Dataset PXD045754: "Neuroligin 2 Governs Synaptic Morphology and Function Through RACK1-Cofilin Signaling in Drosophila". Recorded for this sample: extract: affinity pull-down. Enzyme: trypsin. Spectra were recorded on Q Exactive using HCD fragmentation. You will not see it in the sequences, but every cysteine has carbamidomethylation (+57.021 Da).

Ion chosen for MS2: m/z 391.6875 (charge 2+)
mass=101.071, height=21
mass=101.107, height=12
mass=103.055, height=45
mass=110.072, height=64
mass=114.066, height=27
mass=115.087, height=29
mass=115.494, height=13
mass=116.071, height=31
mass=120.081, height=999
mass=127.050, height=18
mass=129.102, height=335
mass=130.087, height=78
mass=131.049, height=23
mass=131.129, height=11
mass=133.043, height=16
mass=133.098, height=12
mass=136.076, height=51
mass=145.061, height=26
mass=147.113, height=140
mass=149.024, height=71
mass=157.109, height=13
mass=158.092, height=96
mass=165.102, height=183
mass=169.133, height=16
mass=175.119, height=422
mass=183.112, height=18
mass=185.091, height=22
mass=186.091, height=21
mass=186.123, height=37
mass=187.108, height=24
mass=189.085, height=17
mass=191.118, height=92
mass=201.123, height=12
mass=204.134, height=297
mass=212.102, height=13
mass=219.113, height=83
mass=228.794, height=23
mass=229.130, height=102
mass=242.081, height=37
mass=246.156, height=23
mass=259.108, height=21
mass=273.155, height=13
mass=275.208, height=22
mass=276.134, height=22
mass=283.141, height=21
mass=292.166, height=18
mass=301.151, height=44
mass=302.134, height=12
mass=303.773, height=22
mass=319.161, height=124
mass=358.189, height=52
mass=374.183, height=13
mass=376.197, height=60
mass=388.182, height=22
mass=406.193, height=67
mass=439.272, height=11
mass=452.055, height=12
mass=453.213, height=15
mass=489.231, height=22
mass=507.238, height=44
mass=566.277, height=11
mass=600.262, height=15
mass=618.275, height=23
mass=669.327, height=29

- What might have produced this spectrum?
  FQTSN[+0.9840]GK
ID confidence: firm, 99%

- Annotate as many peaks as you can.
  {"immonium Q": 101.07, "immonium K": 101.11, "immonium F": 120.08, "y1-H2O": 129.10, "y1-NH3": 130.09, "y1": 147.11, "y2-H2O": 186.12, "y2-NH3": 187.11, "int. TS": 189.09, "y2": 204.13, "b2-NH3": 259.11, "b2": 276.13, "y3-H2O": 301.15, "y3-NH3": 302.13, "y3": 319.16, "y4-H2O": 388.18, "y4": 406.19, "y5-H2O": 489.23, "y5": 507.24, "y6-NH3": 618.28}

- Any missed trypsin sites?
  Missed cleavages: none.

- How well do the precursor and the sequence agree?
  The m/z should be 391.6876 in theory, so the error is -0.2 ppm.